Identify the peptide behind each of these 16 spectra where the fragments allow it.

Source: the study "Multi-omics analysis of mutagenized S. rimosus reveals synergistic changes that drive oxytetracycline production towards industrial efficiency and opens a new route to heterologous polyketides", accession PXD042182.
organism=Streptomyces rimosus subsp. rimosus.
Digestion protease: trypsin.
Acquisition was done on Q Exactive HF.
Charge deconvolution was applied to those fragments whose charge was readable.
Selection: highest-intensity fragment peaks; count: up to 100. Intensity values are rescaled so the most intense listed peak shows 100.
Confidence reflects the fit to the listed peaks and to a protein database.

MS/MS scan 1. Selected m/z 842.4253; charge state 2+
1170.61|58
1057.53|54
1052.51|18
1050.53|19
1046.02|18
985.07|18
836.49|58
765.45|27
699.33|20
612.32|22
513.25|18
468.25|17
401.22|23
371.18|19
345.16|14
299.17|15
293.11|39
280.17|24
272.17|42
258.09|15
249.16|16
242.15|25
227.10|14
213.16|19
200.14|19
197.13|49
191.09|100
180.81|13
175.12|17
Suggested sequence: no reliable match

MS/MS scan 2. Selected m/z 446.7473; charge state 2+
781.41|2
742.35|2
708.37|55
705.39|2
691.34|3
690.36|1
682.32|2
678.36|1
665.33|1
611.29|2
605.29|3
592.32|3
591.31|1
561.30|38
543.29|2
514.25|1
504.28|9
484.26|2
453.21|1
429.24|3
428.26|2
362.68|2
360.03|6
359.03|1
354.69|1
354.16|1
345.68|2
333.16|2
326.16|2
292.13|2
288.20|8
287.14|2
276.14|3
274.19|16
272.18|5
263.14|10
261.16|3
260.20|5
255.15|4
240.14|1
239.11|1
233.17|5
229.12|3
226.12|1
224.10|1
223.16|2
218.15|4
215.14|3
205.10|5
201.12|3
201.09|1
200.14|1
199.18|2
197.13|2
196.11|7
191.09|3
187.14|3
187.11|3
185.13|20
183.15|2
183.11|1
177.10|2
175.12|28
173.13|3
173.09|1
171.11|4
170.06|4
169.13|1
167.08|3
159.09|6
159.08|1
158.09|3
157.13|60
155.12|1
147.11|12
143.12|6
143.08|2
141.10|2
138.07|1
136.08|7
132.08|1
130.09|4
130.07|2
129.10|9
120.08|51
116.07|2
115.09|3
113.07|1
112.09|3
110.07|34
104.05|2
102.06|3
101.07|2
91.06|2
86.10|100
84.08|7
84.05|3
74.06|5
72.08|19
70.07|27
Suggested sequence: ALFGSIER
Match confidence: uncertain
Alternatives: n/a
Assignments: imm. E-H2O = 84.05, imm. L/I = 86.10, imm. E = 102.06, imm. R-NH3 = 112.09, imm. F = 120.08, a2 = 157.13, y1-NH3 = 158.09, internal-SI-CO = 173.13, y1 = 175.12, internal-FG-CO = 177.10, internal-SI-H2O = 183.11, b2 = 185.13, internal-SI = 201.12, internal-FG = 205.10, internal-LF-CO = 233.17, internal-LF = 261.16, y2-NH3 = 287.14, internal-FGS = 292.13, y6-H2O^2 = 345.68, y6^2 = 354.69, y4 = 504.28, y5-H2O = 543.29, y5 = 561.30, y6-H2O = 690.36, y6-NH3 = 691.34, y6 = 708.37

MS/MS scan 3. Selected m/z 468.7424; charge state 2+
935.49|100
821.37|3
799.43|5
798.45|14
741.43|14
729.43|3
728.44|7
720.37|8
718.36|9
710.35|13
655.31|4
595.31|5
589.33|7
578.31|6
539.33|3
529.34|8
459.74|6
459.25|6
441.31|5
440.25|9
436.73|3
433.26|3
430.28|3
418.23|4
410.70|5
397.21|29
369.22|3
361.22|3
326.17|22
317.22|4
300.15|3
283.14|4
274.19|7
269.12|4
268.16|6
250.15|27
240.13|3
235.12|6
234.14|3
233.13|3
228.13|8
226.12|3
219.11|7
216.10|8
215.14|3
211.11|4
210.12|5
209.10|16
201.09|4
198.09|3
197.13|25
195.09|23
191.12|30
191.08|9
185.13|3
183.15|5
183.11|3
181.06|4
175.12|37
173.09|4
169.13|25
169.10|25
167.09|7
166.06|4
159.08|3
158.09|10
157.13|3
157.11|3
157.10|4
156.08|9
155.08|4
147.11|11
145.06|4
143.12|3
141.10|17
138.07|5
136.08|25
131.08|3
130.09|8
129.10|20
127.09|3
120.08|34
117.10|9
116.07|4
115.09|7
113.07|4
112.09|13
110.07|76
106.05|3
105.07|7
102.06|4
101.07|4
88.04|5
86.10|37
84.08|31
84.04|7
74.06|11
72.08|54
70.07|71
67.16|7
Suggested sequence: AFESGQGIK
Match confidence: outside chance
Alternatives: n/a
Assignments: imm. E-H2O = 84.04, imm. K-NH3 = 84.08, imm. L/I = 86.10, imm. Q = 101.07, imm. E = 102.06, imm. F = 120.08, y1-H2O = 129.10, y1-NH3 = 130.09, y1 = 147.11, a2 = 191.12, b2 = 219.11, y3 = 317.22, prec-H2O^2 = 459.74, y6 = 589.33

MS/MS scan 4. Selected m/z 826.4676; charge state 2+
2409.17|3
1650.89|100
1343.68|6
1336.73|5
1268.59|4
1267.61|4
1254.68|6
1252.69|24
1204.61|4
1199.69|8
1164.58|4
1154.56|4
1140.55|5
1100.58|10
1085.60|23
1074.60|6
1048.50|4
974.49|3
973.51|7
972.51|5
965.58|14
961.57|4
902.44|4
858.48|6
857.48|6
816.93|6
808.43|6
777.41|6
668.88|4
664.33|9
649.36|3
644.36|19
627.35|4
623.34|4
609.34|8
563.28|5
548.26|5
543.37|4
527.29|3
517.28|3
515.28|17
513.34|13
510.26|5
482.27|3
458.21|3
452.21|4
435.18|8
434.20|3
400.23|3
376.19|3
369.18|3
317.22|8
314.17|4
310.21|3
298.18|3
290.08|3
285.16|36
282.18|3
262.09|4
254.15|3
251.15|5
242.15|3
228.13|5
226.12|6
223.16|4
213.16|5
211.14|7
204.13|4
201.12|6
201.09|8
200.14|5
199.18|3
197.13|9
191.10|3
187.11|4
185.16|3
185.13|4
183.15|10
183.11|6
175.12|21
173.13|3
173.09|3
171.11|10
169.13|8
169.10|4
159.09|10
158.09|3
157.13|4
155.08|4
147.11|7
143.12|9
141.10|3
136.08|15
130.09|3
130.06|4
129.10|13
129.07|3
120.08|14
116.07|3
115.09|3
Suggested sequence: no confident match

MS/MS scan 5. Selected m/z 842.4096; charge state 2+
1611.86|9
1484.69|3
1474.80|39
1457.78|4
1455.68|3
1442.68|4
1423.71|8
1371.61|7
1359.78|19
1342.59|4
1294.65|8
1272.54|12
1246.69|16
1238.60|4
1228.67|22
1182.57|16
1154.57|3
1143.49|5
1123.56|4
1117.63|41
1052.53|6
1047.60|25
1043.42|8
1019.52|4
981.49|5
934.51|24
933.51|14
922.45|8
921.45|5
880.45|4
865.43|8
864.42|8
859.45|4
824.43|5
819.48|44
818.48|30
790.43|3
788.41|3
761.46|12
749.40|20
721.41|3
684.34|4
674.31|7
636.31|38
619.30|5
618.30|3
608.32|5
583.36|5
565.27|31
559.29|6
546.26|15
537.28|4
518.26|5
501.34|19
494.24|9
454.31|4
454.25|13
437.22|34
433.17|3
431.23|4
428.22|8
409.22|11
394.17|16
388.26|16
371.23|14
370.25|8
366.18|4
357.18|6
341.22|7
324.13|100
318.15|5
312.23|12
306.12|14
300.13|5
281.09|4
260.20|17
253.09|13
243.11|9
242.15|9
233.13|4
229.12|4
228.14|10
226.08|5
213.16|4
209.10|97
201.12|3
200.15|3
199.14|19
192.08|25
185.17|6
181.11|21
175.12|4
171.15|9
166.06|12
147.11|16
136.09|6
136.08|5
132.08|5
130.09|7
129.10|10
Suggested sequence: no confident match

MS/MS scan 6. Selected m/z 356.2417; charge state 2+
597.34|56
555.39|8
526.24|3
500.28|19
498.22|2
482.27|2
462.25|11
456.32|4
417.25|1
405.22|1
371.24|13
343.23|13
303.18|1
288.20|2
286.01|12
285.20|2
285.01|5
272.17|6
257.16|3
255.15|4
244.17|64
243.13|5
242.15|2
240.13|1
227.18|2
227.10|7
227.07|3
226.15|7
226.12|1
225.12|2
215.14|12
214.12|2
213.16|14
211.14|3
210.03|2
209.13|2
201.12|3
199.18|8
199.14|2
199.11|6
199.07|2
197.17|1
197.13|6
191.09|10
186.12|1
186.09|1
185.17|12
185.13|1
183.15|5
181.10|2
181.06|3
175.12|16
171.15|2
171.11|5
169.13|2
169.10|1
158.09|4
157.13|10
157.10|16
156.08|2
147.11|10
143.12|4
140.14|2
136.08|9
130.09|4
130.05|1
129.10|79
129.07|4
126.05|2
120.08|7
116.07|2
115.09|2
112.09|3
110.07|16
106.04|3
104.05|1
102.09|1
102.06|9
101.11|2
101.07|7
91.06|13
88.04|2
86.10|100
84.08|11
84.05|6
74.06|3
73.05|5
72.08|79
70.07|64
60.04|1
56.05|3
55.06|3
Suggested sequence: GVVIVPK
Match confidence: favoured
Alternatives: n/a
Assignments: imm. P = 70.07, imm. V = 72.08, imm. K-NH3 = 84.08, imm. L/I = 86.10, imm. K = 101.11, a2 = 129.10, y1-NH3 = 130.09, y1 = 147.11, b2 = 157.10, internal-VP-CO = 169.13, internal-VV-CO = 171.15, internal-VI-CO = 185.17, internal-VP = 197.13, internal-VV = 199.14, internal-VI = 213.16, y2-H2O = 226.15, y2 = 244.17, y3 = 343.23, y4 = 456.32, y5 = 555.39

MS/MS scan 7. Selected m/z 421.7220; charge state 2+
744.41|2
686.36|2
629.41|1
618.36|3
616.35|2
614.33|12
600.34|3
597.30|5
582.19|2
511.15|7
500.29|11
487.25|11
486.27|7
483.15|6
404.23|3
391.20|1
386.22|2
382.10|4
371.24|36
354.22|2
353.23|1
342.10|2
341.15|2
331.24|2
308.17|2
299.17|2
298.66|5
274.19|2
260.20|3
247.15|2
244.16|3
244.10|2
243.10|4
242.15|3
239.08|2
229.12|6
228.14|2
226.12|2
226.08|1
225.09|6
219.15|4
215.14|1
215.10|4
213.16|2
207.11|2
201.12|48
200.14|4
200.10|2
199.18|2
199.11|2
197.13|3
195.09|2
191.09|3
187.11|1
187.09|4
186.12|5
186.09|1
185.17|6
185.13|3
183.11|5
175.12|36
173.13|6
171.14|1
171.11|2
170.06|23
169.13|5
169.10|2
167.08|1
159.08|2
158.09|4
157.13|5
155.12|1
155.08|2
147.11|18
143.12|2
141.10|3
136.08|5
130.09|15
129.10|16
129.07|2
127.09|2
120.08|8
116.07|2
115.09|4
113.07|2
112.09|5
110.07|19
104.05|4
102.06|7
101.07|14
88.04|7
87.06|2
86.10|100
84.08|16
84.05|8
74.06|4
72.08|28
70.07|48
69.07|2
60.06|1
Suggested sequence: DLQDPVR
Match confidence: favoured
Alternatives: n/a
Assignments: imm. P = 70.07, imm. V = 72.08, imm. Q-NH3 = 84.05, imm. L/I = 86.10, a1 = 88.04, imm. Q = 101.07, imm. R-NH3 = 112.09, y1-NH3 = 158.09, internal-PV-CO = 169.13, y1 = 175.12, internal-PV = 197.13, a2 = 201.12, b2 = 229.12, internal-LQ = 242.15, y2 = 274.19, y5-H2O^2 = 298.66, internal-QDP = 341.15, y3-H2O = 353.23, y3-NH3 = 354.22, y3 = 371.24, y4 = 486.27, y5-NH3 = 597.30, y5 = 614.33

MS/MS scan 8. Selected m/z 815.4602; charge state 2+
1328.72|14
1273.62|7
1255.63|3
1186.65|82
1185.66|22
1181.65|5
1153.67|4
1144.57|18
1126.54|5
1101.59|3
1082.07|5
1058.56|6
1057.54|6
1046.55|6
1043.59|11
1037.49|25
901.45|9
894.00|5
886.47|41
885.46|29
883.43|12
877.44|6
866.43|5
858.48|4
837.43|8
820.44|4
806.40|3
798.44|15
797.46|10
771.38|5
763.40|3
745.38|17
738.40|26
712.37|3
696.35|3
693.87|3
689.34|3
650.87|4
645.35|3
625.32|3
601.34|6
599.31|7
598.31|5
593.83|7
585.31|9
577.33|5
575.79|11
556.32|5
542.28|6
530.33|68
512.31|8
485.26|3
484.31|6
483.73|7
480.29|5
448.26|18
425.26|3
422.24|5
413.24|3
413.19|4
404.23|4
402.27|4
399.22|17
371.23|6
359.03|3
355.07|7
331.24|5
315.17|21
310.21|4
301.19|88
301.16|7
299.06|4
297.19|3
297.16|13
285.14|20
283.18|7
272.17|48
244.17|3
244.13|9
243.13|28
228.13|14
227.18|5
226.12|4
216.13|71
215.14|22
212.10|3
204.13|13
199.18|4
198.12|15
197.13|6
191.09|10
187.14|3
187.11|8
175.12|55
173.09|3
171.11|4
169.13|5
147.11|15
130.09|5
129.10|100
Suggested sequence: no reliable match

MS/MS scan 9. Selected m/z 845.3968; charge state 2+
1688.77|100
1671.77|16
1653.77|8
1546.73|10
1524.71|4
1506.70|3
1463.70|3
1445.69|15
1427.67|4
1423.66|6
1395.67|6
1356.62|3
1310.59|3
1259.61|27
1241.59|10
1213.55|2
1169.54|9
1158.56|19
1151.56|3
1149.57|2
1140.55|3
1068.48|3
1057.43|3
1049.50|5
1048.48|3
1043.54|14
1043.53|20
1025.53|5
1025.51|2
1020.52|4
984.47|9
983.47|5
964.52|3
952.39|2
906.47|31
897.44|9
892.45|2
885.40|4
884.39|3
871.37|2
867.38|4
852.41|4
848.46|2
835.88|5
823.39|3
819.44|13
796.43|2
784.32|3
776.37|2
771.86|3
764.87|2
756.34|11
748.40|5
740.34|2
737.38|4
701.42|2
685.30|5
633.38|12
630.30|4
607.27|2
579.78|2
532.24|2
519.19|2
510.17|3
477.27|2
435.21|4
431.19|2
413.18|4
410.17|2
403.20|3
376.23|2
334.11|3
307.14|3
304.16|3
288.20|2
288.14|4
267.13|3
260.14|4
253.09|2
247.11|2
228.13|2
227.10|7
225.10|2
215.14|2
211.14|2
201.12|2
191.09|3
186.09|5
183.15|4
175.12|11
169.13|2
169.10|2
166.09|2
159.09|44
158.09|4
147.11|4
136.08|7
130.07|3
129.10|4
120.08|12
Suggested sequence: no confident match

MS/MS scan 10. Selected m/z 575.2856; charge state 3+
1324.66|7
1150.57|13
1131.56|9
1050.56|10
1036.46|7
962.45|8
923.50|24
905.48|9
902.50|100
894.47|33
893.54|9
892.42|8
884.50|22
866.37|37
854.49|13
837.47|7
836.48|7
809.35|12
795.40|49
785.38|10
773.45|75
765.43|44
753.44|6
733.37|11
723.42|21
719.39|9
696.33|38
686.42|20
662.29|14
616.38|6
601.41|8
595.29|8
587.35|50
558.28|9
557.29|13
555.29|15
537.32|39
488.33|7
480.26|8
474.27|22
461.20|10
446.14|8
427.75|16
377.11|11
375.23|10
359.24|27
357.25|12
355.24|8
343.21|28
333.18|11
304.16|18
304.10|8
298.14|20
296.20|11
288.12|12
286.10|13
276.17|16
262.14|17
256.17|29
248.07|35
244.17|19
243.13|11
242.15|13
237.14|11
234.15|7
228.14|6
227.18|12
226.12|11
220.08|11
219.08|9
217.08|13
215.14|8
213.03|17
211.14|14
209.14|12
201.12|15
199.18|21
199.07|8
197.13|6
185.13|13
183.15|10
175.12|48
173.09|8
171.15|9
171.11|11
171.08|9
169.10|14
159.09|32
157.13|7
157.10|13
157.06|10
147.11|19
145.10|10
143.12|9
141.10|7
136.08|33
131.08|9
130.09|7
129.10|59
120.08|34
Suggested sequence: unassigned

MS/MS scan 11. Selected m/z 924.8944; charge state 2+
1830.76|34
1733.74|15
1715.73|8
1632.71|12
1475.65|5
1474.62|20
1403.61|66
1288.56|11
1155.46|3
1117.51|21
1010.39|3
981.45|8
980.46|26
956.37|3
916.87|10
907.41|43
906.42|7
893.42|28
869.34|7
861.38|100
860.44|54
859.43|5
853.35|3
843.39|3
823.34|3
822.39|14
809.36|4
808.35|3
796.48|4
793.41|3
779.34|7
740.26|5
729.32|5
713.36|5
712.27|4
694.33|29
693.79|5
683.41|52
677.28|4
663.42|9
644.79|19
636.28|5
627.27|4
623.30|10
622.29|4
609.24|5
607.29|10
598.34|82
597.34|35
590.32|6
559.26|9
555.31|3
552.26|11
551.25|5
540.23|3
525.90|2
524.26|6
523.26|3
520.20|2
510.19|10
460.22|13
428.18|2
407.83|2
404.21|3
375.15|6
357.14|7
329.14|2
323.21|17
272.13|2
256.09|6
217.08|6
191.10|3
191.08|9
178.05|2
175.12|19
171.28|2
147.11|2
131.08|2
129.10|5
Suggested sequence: unknown

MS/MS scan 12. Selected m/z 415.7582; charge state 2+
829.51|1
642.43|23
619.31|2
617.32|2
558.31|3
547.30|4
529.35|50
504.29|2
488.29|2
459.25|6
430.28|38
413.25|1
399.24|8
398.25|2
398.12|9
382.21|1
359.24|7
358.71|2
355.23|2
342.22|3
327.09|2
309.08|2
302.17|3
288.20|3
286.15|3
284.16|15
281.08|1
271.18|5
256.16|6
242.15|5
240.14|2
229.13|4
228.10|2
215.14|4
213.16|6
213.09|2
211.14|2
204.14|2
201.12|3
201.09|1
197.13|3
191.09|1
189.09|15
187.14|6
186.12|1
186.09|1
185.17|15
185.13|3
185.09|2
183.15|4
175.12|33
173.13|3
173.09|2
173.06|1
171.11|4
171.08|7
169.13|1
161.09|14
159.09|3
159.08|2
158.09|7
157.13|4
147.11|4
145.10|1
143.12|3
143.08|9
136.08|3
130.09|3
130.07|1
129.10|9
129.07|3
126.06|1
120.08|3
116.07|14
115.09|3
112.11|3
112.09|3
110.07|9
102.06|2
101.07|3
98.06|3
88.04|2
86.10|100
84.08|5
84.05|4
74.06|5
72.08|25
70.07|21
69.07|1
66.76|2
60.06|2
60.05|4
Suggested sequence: STIVAALR
Match confidence: probable
Alternatives: n/a
PTMs: none
Calculated monoisotopic mass: 829.5022 Da
Precursor mass error: -0.4 ppm
Share of listed intensity explained: 70%
Species: Streptomyces rimosus
Assignments: a1 = 60.05, imm. V = 72.08, imm. T = 74.06, imm. L/I = 86.10, imm. R-NH3 = 112.09, internal-AA-CO = 115.09, internal-AA = 143.08, internal-VA-CO = 143.12, internal-AL-CO = 157.13, y1-NH3 = 158.09, a2 = 161.09, b2-H2O = 171.08, internal-VA = 171.11, y1 = 175.12, internal-AL = 185.13, internal-IV-CO = 185.17, internal-TI-CO = 187.14, b2 = 189.09, internal-TI-H2O = 197.13, internal-IV = 213.16, internal-TI = 215.14, internal-VAA = 242.15, internal-AAL = 256.16, y2-NH3 = 271.18, b3-H2O = 284.16, y2 = 288.20, b3 = 302.17, y3-NH3 = 342.22, internal-IVAA = 355.23, y3 = 359.24, y4-NH3 = 413.25, y4 = 430.28, y5 = 529.35, y6 = 642.43

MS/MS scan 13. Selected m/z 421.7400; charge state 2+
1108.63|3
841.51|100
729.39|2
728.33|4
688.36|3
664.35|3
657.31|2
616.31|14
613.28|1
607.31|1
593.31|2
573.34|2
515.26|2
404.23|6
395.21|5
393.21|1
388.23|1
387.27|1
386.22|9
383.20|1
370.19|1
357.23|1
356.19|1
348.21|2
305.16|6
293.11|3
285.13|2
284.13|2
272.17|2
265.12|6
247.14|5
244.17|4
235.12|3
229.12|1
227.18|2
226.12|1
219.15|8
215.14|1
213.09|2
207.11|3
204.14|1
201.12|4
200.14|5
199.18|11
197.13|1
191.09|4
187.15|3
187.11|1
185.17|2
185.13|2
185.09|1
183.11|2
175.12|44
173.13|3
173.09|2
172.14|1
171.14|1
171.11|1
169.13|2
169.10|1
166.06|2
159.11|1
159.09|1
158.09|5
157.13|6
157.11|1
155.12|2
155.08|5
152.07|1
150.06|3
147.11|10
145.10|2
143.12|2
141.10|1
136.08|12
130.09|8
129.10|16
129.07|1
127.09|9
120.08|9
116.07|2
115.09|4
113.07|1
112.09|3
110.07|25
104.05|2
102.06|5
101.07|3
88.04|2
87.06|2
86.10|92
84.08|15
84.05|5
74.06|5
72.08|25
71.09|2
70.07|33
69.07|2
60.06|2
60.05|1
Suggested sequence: LLTEGGPR
Match confidence: favoured
Alternatives: n/a
Assignments: imm. P = 70.07, imm. T = 74.06, imm. E-H2O = 84.05, imm. L/I = 86.10, imm. E = 102.06, imm. R-NH3 = 112.09, y1-H2O = 157.11, y1-NH3 = 158.09, y1 = 175.12, a2 = 199.18, b2 = 227.18, y2 = 272.17, y7-H2O^2 = 356.19, y4 = 386.22, y5 = 515.26, y6 = 616.31, y7 = 729.39

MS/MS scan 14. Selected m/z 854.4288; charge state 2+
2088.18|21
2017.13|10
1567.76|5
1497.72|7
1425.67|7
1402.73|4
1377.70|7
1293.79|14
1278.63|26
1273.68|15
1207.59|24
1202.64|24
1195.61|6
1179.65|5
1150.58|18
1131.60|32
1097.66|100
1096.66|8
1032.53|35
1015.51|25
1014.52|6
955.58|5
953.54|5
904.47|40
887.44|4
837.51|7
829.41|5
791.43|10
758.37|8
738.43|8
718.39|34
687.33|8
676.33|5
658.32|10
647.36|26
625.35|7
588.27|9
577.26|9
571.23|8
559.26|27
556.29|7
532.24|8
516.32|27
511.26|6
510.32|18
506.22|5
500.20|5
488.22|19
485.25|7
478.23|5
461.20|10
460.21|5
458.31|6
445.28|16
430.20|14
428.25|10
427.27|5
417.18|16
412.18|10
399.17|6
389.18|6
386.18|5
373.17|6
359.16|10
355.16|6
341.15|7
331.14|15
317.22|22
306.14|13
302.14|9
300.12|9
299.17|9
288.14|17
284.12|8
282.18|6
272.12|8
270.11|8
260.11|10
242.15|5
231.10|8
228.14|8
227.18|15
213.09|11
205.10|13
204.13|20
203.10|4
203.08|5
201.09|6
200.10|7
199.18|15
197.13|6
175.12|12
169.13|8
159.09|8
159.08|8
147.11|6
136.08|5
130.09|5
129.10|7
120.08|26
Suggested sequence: FGTEAAVQWAMAQLGK
Match confidence: probable
Alternatives: n/a
PTMs: none
Calculated monoisotopic mass: 1706.8450 Da
Precursor mass error: -1.2 ppm
Share of listed intensity explained: 55%
Assignments: imm. F = 120.08, y1-H2O = 129.10, y1-NH3 = 130.09, y1 = 147.11, internal-GT = 159.08, imm. W = 159.09, internal-AQ = 200.10, internal-EA = 201.09, internal-AM = 203.08, internal-TE-CO = 203.10, y2 = 204.13, b2 = 205.10, internal-TE-H2O = 213.09, internal-VQ = 228.14, internal-TE = 231.10, internal-QL = 242.15, internal-EAA = 272.12, internal-TEA-H2O = 284.12, b3-H2O = 288.14, internal-AVQ = 299.17, internal-TEA = 302.14, b3 = 306.14, y3 = 317.22, internal-MAQ = 331.14, internal-GTEA = 359.16, internal-TEAA = 373.17, internal-QWA = 386.18, b4-H2O = 417.18, y4-H2O = 427.27, y4-NH3 = 428.25, y4 = 445.28, a5 = 478.23, internal-AVQW = 485.25, b5-H2O = 488.22, b5 = 506.22, y5 = 516.32, b6-H2O = 559.26, b6 = 577.26, y6 = 647.36, b7-H2O = 658.32, b7 = 676.33, y7 = 718.39, y8 = 904.47, y9-NH3 = 1015.51, y9 = 1032.53, y10 = 1131.60, y11 = 1202.64, y12 = 1273.68, y13 = 1402.73

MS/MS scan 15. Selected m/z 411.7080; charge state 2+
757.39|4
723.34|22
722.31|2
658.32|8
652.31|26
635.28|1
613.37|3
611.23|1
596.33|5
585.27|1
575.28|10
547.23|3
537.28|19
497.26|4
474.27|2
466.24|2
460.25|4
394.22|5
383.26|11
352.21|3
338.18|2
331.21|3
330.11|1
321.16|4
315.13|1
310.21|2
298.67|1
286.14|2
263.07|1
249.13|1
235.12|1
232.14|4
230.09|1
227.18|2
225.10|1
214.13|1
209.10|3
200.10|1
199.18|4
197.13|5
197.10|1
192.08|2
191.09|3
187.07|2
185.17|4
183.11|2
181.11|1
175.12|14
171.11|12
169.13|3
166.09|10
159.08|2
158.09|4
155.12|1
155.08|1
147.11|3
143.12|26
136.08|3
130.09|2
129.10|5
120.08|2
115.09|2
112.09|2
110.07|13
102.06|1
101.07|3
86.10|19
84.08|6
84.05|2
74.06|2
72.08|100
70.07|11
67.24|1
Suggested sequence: VADAQYR
Match confidence: probable
Alternatives: n/a
PTMs: none
Calculated monoisotopic mass: 821.4032 Da
Precursor mass error: -2.1 ppm
Share of listed intensity explained: 57%
Species: Streptomyces rimosus
Assignments: imm. V = 72.08, imm. Q-NH3 = 84.05, imm. Q = 101.07, imm. R-NH3 = 112.09, imm. Y = 136.08, a2 = 143.12, y1-NH3 = 158.09, internal-AD-CO = 159.08, b2 = 171.11, y1 = 175.12, internal-AD = 187.07, internal-AQ = 200.10, b3 = 286.14, internal-DAQ = 315.13, y2-NH3 = 321.16, y2 = 338.18, y3 = 466.24, y4 = 537.28, y5-NH3 = 635.28, y5 = 652.31, y6 = 723.34

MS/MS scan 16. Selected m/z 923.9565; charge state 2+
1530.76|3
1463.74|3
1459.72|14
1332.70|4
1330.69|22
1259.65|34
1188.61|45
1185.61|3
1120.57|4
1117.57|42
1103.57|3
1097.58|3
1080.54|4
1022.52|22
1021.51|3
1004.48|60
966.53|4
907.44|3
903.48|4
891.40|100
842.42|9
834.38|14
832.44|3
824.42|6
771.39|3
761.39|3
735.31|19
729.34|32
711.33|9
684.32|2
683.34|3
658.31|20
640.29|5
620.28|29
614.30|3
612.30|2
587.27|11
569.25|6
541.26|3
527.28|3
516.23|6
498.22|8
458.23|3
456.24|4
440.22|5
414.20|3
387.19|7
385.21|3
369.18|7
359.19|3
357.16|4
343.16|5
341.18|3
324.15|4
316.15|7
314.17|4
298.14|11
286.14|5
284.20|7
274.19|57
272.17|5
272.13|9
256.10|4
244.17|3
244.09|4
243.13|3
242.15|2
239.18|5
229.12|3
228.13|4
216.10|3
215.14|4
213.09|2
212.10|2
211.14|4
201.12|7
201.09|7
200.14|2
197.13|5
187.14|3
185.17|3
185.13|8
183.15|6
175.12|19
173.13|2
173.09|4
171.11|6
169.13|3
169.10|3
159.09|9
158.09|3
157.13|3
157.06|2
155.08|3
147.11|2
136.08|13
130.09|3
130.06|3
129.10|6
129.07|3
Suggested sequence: unassigned